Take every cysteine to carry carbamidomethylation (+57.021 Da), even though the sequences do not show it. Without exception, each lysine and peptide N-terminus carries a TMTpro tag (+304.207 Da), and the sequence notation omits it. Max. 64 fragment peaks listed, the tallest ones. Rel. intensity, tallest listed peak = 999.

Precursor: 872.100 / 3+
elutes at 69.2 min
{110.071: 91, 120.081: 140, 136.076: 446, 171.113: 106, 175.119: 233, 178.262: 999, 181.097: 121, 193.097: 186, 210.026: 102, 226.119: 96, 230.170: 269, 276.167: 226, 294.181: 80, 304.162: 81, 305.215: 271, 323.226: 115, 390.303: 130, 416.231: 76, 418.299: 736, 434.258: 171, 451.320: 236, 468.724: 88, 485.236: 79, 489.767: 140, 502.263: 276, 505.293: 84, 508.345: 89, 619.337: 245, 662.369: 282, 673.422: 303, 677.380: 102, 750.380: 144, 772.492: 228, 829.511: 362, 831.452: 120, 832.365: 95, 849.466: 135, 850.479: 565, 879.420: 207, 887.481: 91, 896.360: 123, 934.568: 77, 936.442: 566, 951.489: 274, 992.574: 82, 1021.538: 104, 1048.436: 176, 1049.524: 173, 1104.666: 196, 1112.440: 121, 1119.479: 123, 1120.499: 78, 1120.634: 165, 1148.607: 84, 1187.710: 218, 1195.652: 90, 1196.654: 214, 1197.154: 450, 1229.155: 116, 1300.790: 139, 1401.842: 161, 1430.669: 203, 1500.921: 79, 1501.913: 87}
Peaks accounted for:
451.320 y1 +K
508.345 y2 +G
951.489 y6
434.258 b1 +E
677.380 b4 +TAA
849.466 b6 +AT
831.452 b6-18
120.081 Imm-F
305.215 whole tag
Suggested sequence: ETAAATFFSSSCVPCADGK - fairly high, 90%
Formula: C100[13C]14H178N24[15N]4O37S2; Monoisotopic mass: 2613.2700 Da; Bonds covered: 6 of 18; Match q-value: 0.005; Taxon: Mus musculus; Neutral mass: 2613.278 Da; Stretches of unproven order: T2-A4, A5-T6, F7-V13, P14-D17
Probable second peptide in the scan: EANMEGIVTIM[Oxidation]GLKPETR/3 at m/z 871.81, with y1 175.119, y2 276.167, y4 502.263, b2 505.293, b3 619.337, b4 750.380, b5 879.420, y5 934.568, b6 936.442, b7 1049.524, y7 1104.666

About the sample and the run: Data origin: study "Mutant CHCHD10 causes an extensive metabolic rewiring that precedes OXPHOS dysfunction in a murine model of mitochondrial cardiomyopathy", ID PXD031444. The sample was prepared from Mus musculus. Experimental condition: material: heart. Proteolytic enzyme: trypsin. Fragmentation: HCD; instrument: Orbitrap Fusion Lumos.